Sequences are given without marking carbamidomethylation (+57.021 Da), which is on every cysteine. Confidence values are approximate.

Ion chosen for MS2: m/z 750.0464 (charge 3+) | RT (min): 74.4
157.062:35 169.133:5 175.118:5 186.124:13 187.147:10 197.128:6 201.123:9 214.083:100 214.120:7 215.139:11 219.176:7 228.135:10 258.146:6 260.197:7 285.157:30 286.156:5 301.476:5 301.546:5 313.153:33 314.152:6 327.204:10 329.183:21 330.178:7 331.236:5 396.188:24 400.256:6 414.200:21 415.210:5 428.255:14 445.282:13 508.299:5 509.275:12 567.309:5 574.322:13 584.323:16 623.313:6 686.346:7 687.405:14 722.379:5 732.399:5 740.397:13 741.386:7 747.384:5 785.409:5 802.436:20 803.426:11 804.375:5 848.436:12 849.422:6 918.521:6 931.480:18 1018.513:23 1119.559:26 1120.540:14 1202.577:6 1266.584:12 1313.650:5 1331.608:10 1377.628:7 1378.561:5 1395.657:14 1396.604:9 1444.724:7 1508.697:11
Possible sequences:
1. [Formyl]-GAGVTLNVLEM[Oxidation]TSEDLENALK - fairly high, 90%
Calculated mass: 2247.0940 Da; Precursor mass error: +10.4 ppm; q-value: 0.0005; Precursor neutral mass: 2247.117 Da; Order not fixed by the main ion series: G1-A2, L6-V8, L20-K21
Fragment ions: 157.062 b2 | 186.124 int(NV-CO) | 187.147 int(TL-CO) | 197.128 int(TL-H2O) | 201.123 int(VT) | 214.083 b3 | 214.120 int(NV) | 215.139 int(TL) | 228.135 int(LN) | 258.146 int(GVT) | 260.197 y2 | 285.157 a4 | 313.153 b4 | 327.204 int(LNV) | 329.183 int(TLN) | 331.236 y3 | 396.188 b5-H2O | 414.200 b5 | 428.255 y4-NH3 | 445.282 y4 | 509.275 b6-H2O | 574.322 y5 | 623.313 b7-H2O | 687.405 y6 | 722.379 b8-H2O | 740.397 b8 | 785.409 y7-NH3 | 802.436 y7 | 931.480 y8 | 1018.513 y9 | 1119.559 y10 | 1266.584 y11 | 1377.628 y12-H2O | 1395.657 y12 | 1444.724 y13-CH4SO

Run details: Sample species: Homo sapiens. Experimental condition: material: kidney biopsy, formalin-fixed paraffin-embedded; clinical group: focal segmental glomerulosclerosis (children). Proteins were proteolysed with trypsin. Spectra were acquired by HCD fragmentation; the instrument was Q Exactive HF.